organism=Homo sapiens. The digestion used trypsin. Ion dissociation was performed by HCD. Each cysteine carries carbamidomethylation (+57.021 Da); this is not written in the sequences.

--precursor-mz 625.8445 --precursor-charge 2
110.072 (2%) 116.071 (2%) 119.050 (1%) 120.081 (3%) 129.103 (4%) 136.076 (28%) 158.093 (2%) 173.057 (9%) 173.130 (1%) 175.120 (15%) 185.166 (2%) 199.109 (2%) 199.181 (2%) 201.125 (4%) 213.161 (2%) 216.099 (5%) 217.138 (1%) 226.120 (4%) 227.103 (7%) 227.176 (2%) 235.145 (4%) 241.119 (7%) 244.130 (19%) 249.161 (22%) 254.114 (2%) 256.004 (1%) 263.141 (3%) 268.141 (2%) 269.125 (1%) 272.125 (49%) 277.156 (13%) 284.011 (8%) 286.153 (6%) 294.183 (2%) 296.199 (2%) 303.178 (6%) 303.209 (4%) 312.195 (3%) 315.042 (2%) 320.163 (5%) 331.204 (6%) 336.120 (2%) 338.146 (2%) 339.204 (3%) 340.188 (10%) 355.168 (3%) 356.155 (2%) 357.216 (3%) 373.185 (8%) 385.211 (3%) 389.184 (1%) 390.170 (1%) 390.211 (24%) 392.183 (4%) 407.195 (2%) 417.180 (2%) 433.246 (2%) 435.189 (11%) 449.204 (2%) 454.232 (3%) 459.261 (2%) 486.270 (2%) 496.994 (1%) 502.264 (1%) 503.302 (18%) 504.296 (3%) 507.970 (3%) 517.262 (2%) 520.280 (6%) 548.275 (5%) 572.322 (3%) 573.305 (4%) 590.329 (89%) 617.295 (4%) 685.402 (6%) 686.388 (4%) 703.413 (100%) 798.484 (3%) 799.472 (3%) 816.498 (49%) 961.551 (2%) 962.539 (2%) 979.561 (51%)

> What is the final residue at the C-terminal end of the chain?
That is arginine (R).

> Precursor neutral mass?
(m/z − 1.00728) × 2 = 1249.674 Da.

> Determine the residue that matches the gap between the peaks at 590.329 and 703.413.
The residue matching the gap of 113.084 is leucine or isoleucine (L/I), residue mass 113.084.

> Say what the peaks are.
703.41 = y(6); 590.33 = y(5); 979.56 = y(8); 272.13 = b(3); 816.50 = y(7); 136.08 = imm Y; 390.21 = y(3); 249.16 = int YL-CO; 244.13 = a(3); 175.12 = y(1); 277.16 = int YL; 435.19 = b(4); 173.06 = b(2); 373.19 = y(3)-NH3; 520.28 = a(5); 286.15 = y(2)-NH3; 303.18 = y(2); 685.40 = y(6)-H2O; 548.28 = b(5); 216.10 = int SQ; 320.16 = int GVY; 573.31 = y(5)-NH3; 686.39 = y(6)-NH3; 201.13 = int LS; 235.15 = int VY-CO; 572.32 = y(5)-H2O; 263.14 = int VY; 798.48 = y(7)-H2O; 799.47 = y(7)-NH3; 417.18 = b(4)-H2O; 407.20 = a(4); 433.25 = int GVYL; 486.27 = y(4)-NH3; 961.55 = y(8)-H2O; 158.09 = y(1)-NH3; 962.54 = y(8)-NH3; 199.18 = int LL-CO; 227.18 = int LL; 254.11 = b(3)-H2O; 173.13 = int LS-CO

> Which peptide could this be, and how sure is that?
  N[Deamidated]GVYLLSLSQR, very strong